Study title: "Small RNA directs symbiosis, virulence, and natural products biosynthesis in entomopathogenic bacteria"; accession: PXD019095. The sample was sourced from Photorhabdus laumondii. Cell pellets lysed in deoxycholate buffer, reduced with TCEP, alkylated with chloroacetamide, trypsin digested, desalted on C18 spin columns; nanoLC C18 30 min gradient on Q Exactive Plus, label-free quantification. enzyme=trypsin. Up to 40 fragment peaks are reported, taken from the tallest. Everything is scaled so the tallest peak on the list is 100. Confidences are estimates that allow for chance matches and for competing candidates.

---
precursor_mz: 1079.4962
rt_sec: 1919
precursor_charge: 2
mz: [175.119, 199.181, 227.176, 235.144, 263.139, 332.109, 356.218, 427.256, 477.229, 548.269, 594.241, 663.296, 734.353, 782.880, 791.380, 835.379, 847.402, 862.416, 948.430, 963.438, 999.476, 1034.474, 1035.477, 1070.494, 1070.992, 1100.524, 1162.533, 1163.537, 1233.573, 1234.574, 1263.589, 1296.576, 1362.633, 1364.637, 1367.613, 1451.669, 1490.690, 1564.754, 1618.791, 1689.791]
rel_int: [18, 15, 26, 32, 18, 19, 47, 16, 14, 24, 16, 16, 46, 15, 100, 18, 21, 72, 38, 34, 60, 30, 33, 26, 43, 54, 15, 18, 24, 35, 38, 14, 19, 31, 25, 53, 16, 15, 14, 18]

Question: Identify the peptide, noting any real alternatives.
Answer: {"YVSDELSTYTHAGPGNQYR": "very high"}

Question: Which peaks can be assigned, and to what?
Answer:
- 175.119: y1+
- 235.144: a2+
- 263.139: b2+
- 332.109: SDE internal
- 594.241: b5+
- 734.353: y6+
- 782.880: y14++
- 791.380: y7+
- 847.402: y15++
- 862.416: y8+
- 948.430: y17++
- 999.476: y9+
- 1070.494: prec-H2O++
- 1070.992: prec-NH3++
- 1100.524: y10+
- 1263.589: y11+
- 1296.576: b11+
- 1364.637: y12+
- 1367.613: b12+
- 1451.669: y13+
- 1564.754: y14+
Another precursor seems to contribute: LLEIAQQQAQAGATADAGDSAK, charge 2, m/z 1079.04; its peaks: b2+ 227.176, b3+ 356.218, y5+ 477.229, y6+ 548.269, y7+ 663.296, y9+ 835.379, y11+ 963.438, y12+ 1034.474, y13+ 1162.533, y14+ 1233.573